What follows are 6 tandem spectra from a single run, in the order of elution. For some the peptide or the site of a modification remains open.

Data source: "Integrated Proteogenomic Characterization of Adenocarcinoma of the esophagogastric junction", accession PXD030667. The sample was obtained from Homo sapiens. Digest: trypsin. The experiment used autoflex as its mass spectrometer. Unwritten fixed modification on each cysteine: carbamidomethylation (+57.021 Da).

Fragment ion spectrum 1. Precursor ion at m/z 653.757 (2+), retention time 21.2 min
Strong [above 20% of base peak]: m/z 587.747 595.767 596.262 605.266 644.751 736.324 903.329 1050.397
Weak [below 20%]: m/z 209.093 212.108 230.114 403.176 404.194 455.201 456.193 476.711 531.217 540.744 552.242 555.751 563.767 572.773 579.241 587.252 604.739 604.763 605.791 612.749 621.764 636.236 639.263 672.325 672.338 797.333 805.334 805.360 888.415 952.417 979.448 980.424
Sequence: QQFS[Phospho]PSM[Oxidation]TER [99%]
Calculated monoisotopic mass: 1305.5061 Da
Source protein: E3 ubiquitin-protein ligase DTX3L (DTX3L, Q8TDB6)
Measured neutral mass: 1305.499 Da
Labelled peaks: 403.176: y7-H3PO4++; 404.194: b3; 476.711: y8-H3PO4++; 540.744: y9-H3PO4++; 552.242: y4; 604.763: p-H3PO4++; 621.764: p-CH4SO++; 644.751: p-H2O++; 736.324: y6; 805.360: y7-H3PO4; 903.329: y7; 952.417: y8-H3PO4; 1050.397: y8

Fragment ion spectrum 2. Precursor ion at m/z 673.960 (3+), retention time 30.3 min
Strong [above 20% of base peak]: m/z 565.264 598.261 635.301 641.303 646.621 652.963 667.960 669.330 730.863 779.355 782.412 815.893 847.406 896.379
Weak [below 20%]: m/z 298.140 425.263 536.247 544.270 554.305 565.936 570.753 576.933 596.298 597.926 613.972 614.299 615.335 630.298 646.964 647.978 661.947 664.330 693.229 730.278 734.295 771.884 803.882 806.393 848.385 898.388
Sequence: EVSM[Oxidation]DDHKLS[Phospho]LDELHR [99%]
Calculated monoisotopic mass: 2018.8769 Da
Source protein: Sodium/potassium-transporting ATPase subunit alpha-1 (ATP1A1, P05023)
Measured neutral mass: 2018.858 Da
Labelled peaks: 298.140: b3-H2O; 425.263: y3; 536.247: b9++; 554.305: y4; 570.753: b10-H3PO4++; 597.926: y14+++; 598.261: y14+++ iso1; 615.335: y10-H3PO4++; 641.303: p-H3PO4+++; 664.330: y10++; 667.960: p-H2O+++; 669.330: y5; 693.229: b6; 779.355: y12++; 782.412: y6; 803.882: y13-H3PO4++; 847.406: y14-H3PO4++; 896.379: y14++

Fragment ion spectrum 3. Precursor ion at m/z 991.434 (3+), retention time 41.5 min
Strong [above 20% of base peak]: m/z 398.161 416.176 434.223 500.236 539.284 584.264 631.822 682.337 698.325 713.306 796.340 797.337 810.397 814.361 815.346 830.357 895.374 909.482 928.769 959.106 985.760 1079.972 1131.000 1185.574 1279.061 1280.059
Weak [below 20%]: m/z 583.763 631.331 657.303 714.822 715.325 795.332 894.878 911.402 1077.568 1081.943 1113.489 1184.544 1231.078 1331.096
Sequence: NAETPAETPTTAEACS[Phospho]PSPAVQTFSEAK [65%] / NAETPAETPTTAEACSPS[Phospho]PAVQTFSEAK [30%]
The doubt is over which residue is modified.
Source protein: Zinc finger and BTB domain-containing protein 40 (ZBTB40, Q9NUA8)
Measured neutral mass: 2971.280 Da
Labelled peaks (best match): 398.161: b4-H2O; 416.176: b4; 434.223: y4; 500.236: int PTTAE; 539.284: y10++; 584.264: b6; 631.331: y12++; 682.337: y6; 713.306: b7; 714.822: y13++; 715.325: y13++ iso1; 796.340: b8-H2O; 797.337: b8-NH3; 810.397: y7; 814.361: b8; 830.357: y15++; 894.878: y16++; 895.374: y16++ iso1; 909.482: y8; 911.402: b9; 985.760: p-NH3+++; 1077.568: y10; 1079.972: y20++; 1113.489: b11; 1184.544: b12; 1279.061: y24++

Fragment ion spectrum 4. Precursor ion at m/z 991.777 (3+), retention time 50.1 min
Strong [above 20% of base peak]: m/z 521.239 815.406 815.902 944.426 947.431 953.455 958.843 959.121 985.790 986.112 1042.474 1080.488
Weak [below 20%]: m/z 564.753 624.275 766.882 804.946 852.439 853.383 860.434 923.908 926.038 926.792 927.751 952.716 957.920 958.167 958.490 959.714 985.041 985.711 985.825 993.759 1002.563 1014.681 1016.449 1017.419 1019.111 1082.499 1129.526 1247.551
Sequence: EVHDELEDLPS[Phospho]PPPPLSPPPTTS[Phospho]PHK [50%] / something else [50%]
Measured neutral mass: 2972.309 Da
Labelled peaks: 521.239: y9++; 564.753: y10++; 766.882: y14++; 815.406: y15++; 815.902: y15++ iso1; 944.426: y8; 947.431: y17++; 957.920: b17-H2O++; 959.121: p-H3PO4+++; 985.790: p-H2O+++; 986.112: p-NH3+++; 1080.488: b9

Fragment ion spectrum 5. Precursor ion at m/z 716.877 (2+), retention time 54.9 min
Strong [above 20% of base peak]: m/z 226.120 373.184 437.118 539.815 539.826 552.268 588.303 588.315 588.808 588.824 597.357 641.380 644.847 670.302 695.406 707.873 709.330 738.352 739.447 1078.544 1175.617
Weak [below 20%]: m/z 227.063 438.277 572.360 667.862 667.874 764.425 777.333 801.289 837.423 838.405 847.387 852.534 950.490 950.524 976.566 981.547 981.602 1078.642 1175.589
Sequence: GSLPQLVS[Phospho]PIVSR [75%] / GSLPQLVSPIVS[Phospho]R [20%]
The doubt is over which residue is modified.
Source protein: Multiple PDZ domain protein (MPDZ, O75970)
Measured neutral mass: 1431.739 Da
Labelled peaks (best match): 588.315: y10++; 644.847: y11++; 695.406: b7; 707.873: p-H2O++; 738.352: y6; 739.447: y7-H3PO4; 764.425: b8-H3PO4; 837.423: y7; 852.534: y8-H3PO4; 1175.617: y10

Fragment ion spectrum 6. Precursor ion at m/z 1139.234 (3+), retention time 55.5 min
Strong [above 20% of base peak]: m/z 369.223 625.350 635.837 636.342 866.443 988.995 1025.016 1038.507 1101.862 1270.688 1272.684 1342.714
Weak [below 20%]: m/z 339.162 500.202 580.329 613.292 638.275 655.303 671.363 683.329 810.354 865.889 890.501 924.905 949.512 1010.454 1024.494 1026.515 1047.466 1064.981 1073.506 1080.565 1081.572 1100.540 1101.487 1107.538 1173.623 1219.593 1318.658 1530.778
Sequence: KQDAET[Phospho]PPPPDPPAPETLLAPPPLPSTPDPPR [85%] / KQDAETPPPPDPPAPET[Phospho]LLAPPPLPSTPDPPR [5%]
The doubt is over which residue is modified.
Calculated monoisotopic mass: 3414.6749 Da
Source protein: Proline and serine-rich protein 2 (PROSER2, Q86WR7)
Measured neutral mass: 3414.680 Da
Labelled peaks (best match): 369.223: y3; 625.350: int PETLLA; 635.837: y12++; 636.342: y12++ iso1; 655.303: b6-H3PO4; 671.363: y13++; 866.443: y8; 924.905: b17++; 988.995: b19-H3PO4++; 1064.981: b20-NH3++; 1073.506: b20++; 1173.623: y11; 1270.688: y12